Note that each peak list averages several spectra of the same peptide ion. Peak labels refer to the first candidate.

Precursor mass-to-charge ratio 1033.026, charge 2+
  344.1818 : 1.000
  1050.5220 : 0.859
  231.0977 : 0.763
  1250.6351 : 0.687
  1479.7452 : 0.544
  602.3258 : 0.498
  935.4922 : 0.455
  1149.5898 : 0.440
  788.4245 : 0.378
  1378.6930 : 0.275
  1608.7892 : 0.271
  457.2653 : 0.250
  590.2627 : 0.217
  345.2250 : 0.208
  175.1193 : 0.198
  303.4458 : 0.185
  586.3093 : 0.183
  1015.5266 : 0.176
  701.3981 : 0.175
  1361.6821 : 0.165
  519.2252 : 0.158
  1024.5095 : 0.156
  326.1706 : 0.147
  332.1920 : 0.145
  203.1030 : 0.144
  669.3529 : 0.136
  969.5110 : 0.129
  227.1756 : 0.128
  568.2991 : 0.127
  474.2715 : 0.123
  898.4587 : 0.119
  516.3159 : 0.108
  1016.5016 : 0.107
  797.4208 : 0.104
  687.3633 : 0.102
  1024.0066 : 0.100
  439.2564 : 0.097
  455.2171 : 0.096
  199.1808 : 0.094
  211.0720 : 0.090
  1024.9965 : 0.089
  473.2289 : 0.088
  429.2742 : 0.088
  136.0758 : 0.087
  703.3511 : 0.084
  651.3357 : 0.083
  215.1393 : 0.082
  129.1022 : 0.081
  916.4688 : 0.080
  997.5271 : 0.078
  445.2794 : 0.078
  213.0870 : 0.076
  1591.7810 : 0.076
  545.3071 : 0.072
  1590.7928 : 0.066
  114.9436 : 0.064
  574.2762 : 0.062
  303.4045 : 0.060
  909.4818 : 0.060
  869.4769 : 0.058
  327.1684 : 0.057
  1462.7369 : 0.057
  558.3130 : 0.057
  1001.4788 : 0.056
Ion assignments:
175.1193: y1
199.1808: internal LL-CO
203.1030: a2
213.0870: b2-H2O
227.1756: internal LL
231.0977: b2
326.1706: b3-H2O
327.1684: b3-H2O 13C
344.1818: b3
345.2250: y3
429.2742: a4
439.2564: b4-H2O
457.2653: b4
474.2715: y4
545.3071: y5
558.3130: a5
568.2991: b5-H2O
586.3093: b5
602.3258: y6
669.3529: b6-H2O
687.3633: b6
701.3981: y7
788.4245: y8
898.4587: b8-H2O
916.4688: b8
935.4922: y9
997.5271: b9-H2O
1015.5266: b9
1024.5095: p-NH3++
1024.9965: p-NH3++ 13C
1050.5220: y10
1149.5898: y11
1250.6351: y12
1361.6821: y13-NH3
1378.6930: y13
1462.7369: y14-NH3
1479.7452: y14
1590.7928: y15-H2O
1591.7810: b15
1608.7892: y15
Likeliest peptide: TELLETQTVDFSVGAEGLR 0.99
Share of listed intensity explained: 80% | Backbone bonds with an ion: 16 of 18 | Stretches of unproven order: T1-E2, G17-L18

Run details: Sample from Escherichia coli. The data were collected using HCD fragmentation.